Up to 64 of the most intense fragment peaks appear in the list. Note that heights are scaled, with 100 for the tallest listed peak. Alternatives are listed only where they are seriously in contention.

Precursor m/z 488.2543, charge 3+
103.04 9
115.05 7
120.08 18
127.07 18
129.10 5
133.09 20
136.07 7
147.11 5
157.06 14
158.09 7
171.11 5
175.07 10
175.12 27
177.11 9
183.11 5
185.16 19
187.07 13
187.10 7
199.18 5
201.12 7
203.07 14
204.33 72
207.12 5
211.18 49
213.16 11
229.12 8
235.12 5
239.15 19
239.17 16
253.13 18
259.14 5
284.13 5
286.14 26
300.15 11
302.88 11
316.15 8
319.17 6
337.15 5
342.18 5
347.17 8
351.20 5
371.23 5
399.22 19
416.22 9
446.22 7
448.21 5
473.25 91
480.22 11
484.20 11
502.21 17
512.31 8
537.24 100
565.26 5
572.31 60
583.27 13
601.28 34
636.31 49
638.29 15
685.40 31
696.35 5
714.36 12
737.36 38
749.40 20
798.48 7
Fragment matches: y1 = 175.12, y4 = 480.22, y5 = 537.24, y6 = 636.31, y7 = 749.40, b2 = 203.07, b3 = 316.15, b5 = 502.21, b6 = 601.28, b7 = 714.36, y1-NH3 = 158.09, y2-NH3 = 259.14, y4-CH4SO = 416.22, y5-CH4SO = 473.25, y6-CH4SO = 572.31, y7-CH4SO = 685.40, y8-CH4SO = 798.48, b5-H2O = 484.20, b6-H2O = 583.27, b7-H2O = 696.35, a2 = 175.07, int DIG = 286.14, int IGE = 300.15, int IGEV = 399.22
Top hit: SDIGEVILVGGM(ox)TR
Conf.: confident
Precursor error: -5.9 ppm; Share of listed intensity explained: 54%; Bonds covered: 9 of 13; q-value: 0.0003; Protein: Stress-70 protein, mitochondrial (Hspa9, P38647); Residues: 378-391; Protein's organism: Mus musculus; Precursor neutral mass: 1461.741 Da

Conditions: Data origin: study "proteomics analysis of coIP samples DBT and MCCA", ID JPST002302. Sample species: Mus musculus. Conditions of this sample: genotype: wild type; treatment: anti-MCCA antibody pull-down. Proteins were cut into peptides with trypsin. Mass spectrometer: Q Exactive. Fragmentation method: HCD.